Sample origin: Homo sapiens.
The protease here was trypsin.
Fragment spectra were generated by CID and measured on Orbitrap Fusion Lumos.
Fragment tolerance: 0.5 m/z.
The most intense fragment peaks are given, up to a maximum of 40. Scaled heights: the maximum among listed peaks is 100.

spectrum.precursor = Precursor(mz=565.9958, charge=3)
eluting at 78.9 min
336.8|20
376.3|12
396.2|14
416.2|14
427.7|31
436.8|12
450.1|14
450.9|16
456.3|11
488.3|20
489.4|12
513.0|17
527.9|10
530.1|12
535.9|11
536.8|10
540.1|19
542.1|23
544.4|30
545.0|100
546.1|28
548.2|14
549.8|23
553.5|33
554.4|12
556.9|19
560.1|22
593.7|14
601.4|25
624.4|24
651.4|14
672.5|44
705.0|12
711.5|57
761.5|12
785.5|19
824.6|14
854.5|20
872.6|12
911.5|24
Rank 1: [TMT6plex]-SGNIALSLSAHQLR (prob. 99%)
Modified residues: a TMT 6/10/11-plex tag on the N-terminus; Chemical formula: C70[13C]4H127N22[15N]O22; Calculated monoisotopic mass: 1694.9631 Da; Precursor mass error: +1.5 ppm; Explained intensity: 52%; Cleavages seen: 11 of 13; Protein match: F-box/WD repeat-containing protein 8 (FBXW8, Q8N3Y1); Position in protein: 464-477; Taxon: Homo sapiens; Order not fixed by the main ion series: S1-N3
Fragment matches: 711.5 y6; 672.5 b5; 553.5 y4; 427.7 b7-H2O²⁺; 601.4 b4; 911.5 y8; 624.4 y5; 560.1 parent-H2O³⁺; 488.3 b3; 854.5 b7-H2O; 785.5 b6; 513.0 y9²⁺; 416.2 y3; 824.6 y7; 761.5 b13²⁺; 436.8 b7²⁺; 554.4 y4 iso1; 872.6 b7; 705.0 b12²⁺; 456.3 y8²⁺; 527.9 b9-H2O²⁺